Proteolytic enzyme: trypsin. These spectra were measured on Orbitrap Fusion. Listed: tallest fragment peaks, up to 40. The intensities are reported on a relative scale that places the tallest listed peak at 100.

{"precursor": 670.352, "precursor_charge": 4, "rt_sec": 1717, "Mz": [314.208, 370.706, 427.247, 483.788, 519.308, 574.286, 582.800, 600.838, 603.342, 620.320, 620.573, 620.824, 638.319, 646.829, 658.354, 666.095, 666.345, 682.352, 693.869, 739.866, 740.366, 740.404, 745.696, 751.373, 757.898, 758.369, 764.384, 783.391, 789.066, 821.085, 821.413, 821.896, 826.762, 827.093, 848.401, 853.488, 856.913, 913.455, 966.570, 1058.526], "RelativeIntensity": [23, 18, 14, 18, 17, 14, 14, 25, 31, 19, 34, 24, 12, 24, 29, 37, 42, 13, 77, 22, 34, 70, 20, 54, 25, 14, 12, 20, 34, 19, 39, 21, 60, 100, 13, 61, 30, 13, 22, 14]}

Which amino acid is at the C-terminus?
Lysine, written K.

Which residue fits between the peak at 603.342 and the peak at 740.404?
Taking the difference yields 137.062, in agreement with histidine (H), residue mass 137.059.

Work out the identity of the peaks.
314.208 -> b3+ | 370.706 -> y6++ | 427.247 -> y7++ | 483.788 -> y8++ | 519.308 -> y9++ | 574.286 -> b10-NH3++ | 582.800 -> b10++ | 600.838 -> y10++ | 603.342 -> y5+ | 620.320 -> y21++++ | 620.573 -> y21++++ 13C | 620.824 -> y21++++ 13C2 | 638.319 -> b11-NH3++ | 646.829 -> b11++ | 658.354 -> y11++ | 666.095 -> precursor-NH3++++ | 666.345 -> precursor-NH3++++ 13C | 682.352 -> b12++ | 693.869 -> y12++ | 739.866 -> b13++ | 740.366 -> b13++ 13C | 740.404 -> y6+ | 751.373 -> y19+++ | 757.898 -> y13++ | 764.384 -> b20+++ | 789.066 -> y20+++ | 826.762 -> y21+++ | 827.093 -> y21+++ 13C | 848.401 -> b15-NH3++ | 853.488 -> y7+ | 856.913 -> b15++ | 913.455 -> b16++ | 966.570 -> y8+

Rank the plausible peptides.
SILLHKEDNNQADYAIIHNTLQK, 99%